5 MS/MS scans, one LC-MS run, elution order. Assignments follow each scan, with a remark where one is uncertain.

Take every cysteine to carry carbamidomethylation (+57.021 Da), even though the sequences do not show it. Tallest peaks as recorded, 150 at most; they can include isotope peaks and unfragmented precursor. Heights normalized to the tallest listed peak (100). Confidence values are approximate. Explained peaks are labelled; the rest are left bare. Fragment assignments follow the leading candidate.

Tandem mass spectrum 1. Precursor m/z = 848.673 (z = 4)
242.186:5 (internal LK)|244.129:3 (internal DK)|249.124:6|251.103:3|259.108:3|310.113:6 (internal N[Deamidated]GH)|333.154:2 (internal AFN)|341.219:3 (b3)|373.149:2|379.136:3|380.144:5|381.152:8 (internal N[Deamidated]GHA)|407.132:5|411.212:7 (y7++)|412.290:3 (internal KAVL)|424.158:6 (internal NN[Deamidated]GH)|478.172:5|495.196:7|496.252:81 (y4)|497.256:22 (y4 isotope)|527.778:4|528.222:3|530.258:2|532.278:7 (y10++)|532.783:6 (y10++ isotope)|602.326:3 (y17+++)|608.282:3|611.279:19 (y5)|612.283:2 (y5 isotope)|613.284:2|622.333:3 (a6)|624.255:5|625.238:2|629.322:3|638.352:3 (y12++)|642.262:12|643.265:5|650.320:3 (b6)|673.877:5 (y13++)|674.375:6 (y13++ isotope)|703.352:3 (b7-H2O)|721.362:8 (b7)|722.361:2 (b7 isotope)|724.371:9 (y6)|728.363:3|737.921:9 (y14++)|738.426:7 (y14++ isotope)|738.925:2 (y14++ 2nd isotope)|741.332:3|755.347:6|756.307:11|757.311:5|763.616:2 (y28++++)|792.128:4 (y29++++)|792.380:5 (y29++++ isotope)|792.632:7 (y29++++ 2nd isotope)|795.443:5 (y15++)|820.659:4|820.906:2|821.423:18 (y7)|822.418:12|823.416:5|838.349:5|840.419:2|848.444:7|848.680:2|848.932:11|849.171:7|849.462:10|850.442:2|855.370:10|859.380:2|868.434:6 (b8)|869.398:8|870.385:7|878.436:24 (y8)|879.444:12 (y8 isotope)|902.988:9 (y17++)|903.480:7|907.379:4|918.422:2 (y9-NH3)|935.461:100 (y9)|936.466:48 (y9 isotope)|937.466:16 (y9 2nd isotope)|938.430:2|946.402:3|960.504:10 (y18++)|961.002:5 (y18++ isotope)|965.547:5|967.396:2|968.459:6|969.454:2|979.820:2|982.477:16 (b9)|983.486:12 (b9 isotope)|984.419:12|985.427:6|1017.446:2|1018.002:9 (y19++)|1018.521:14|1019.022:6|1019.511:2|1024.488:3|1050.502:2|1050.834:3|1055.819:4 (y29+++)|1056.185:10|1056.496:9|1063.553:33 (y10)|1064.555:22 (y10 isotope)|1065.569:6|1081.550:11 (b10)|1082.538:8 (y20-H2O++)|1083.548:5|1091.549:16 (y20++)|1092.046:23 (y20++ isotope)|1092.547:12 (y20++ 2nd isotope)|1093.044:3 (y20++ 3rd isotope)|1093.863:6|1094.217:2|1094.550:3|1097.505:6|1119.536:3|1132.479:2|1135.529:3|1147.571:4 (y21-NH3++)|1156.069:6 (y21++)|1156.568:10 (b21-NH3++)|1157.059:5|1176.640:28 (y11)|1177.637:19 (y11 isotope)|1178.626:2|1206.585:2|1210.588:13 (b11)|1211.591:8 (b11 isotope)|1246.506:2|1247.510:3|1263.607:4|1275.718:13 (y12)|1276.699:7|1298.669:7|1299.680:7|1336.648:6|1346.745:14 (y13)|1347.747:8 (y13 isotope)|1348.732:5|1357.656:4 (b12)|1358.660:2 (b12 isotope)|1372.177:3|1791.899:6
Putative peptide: ILNN[Deamidated]GHAFNVEFDDSQDKAVLKGGPLDGTYR
ID confidence: 95%
Formula: C149H227N41O50; Intensity explained: 67%

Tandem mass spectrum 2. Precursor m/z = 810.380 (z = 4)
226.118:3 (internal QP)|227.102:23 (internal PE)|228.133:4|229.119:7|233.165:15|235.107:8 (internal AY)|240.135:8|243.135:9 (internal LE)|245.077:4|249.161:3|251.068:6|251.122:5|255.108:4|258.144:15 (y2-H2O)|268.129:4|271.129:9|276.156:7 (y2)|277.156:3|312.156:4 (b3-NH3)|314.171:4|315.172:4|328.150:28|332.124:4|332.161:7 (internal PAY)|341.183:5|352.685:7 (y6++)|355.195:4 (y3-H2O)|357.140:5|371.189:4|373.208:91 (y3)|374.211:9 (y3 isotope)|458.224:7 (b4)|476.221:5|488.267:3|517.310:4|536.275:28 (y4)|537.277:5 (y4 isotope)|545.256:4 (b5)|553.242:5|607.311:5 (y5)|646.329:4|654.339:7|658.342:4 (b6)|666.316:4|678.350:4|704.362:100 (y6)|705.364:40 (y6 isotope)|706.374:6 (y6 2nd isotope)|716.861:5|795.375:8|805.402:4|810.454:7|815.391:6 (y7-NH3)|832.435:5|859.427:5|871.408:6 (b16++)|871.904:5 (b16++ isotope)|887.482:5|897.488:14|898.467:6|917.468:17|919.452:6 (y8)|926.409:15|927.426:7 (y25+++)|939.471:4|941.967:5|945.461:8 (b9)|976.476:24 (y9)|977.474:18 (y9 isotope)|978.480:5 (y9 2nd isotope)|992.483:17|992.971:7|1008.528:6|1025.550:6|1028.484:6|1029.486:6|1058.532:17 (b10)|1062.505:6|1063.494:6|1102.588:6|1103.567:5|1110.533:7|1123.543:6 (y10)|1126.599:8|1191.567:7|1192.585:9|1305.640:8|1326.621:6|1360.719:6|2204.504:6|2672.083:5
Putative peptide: AEKESLESALMGTHQELEMFGSQPAYPEK with an M+1 precursor
ID confidence: 85%
Formula: C140H217N35O49S2; Intensity explained: 56%

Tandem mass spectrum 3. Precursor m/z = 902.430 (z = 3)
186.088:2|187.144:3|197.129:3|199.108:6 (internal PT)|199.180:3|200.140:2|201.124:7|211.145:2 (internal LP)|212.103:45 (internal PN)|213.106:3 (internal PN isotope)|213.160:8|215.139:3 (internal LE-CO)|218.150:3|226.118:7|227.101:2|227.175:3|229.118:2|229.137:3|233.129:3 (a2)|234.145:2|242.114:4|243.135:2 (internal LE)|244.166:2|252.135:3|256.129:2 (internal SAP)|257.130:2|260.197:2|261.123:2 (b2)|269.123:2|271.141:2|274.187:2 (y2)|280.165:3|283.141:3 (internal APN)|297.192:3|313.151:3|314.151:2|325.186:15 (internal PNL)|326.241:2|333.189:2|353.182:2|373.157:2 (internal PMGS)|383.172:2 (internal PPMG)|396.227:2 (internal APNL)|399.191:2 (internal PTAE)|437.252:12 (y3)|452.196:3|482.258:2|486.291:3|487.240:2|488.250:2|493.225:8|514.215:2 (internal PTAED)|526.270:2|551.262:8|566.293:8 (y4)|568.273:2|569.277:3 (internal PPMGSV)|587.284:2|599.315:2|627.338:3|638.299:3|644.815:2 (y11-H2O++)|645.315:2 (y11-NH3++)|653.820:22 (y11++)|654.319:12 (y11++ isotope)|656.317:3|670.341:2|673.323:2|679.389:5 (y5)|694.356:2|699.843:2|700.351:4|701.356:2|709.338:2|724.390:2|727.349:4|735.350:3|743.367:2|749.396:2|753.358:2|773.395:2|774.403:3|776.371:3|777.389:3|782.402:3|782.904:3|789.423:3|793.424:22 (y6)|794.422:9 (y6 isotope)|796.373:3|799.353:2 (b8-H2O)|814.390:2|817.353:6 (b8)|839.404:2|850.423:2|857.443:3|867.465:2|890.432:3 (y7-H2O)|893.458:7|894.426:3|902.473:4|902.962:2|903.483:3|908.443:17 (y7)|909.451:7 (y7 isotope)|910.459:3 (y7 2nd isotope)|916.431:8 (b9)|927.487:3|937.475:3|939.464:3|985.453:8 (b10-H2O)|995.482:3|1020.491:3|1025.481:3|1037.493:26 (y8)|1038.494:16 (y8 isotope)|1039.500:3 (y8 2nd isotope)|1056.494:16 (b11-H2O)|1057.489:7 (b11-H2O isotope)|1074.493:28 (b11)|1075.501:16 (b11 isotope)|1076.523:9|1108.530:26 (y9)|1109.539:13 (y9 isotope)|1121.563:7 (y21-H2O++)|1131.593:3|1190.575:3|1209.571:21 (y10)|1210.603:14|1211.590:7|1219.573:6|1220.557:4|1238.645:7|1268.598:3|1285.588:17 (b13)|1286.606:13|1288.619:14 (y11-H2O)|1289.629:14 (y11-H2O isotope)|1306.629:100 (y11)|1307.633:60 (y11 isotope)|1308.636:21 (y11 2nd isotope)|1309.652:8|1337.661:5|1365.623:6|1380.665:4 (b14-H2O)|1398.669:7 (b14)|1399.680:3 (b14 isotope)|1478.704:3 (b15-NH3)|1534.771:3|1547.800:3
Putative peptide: YPSPPMGSVSAPNLPTAEDNLEYVR with an M+1 precursor
ID confidence: 75%
Runners-up: YPSPPMGSVSAPN[Deamidated]LPTAEDNLEYVR, probability 15%

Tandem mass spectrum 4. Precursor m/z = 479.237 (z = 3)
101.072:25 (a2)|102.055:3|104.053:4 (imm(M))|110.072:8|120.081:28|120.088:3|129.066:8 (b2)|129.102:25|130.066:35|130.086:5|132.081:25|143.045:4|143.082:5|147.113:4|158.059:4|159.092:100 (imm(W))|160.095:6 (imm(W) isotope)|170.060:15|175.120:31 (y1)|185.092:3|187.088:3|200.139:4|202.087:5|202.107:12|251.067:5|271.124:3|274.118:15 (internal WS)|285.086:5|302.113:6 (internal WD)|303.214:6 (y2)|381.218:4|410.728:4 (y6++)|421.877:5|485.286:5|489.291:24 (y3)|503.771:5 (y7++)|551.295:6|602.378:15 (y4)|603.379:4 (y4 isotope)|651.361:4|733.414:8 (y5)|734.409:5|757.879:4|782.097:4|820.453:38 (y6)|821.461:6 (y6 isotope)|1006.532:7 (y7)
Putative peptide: GAWDWSMLWKR
ID confidence: 99%
Formula: C68H94N18O15S; Intensity explained: 56%

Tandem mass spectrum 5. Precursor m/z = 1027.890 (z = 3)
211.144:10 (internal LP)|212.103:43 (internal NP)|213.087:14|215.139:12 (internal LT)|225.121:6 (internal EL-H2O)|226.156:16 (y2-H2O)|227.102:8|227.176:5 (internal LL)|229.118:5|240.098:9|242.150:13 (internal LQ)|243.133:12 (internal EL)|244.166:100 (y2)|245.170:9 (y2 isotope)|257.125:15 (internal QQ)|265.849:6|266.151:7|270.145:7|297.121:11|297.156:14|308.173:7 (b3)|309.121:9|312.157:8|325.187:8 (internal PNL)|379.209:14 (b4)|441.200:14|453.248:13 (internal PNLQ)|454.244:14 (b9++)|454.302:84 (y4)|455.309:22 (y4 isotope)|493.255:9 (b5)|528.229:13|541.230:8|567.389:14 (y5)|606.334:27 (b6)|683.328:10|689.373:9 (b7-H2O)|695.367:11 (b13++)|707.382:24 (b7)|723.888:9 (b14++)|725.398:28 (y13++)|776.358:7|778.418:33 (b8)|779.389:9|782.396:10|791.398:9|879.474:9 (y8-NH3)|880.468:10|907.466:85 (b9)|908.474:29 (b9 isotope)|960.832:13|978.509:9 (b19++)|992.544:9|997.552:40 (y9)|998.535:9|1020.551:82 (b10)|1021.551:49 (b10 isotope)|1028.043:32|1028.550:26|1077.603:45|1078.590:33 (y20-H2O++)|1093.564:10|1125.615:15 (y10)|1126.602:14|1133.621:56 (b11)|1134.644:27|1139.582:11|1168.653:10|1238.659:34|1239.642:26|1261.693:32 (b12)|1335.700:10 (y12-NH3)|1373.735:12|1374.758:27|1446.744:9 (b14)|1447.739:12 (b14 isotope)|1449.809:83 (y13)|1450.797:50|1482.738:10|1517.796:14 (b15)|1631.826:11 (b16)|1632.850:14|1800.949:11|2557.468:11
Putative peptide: HGLANLTAELLQQGANPNLQTEEALPLPK with an M+1 precursor
ID confidence: 80%
Runners-up: HGLANLTAELLQQGAN[Deamidated]PNLQTEEALPLPK, probability 10%

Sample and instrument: Origin (species): Homo sapiens. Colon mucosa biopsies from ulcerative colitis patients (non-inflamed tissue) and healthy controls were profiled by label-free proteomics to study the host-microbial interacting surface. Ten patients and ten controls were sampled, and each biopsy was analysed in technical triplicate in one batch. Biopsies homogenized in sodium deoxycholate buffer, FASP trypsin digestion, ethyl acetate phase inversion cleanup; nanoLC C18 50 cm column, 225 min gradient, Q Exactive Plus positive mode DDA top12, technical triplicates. Sample conditions: material: colon mucosa biopsy (sigmoid); clinical group: ulcerative colitis (non-inflamed tissue); method: nanoLC C18, Q Exactive Plus, positive DDA, label-free. The sample was digested using trypsin. The method of fragmentation was HCD.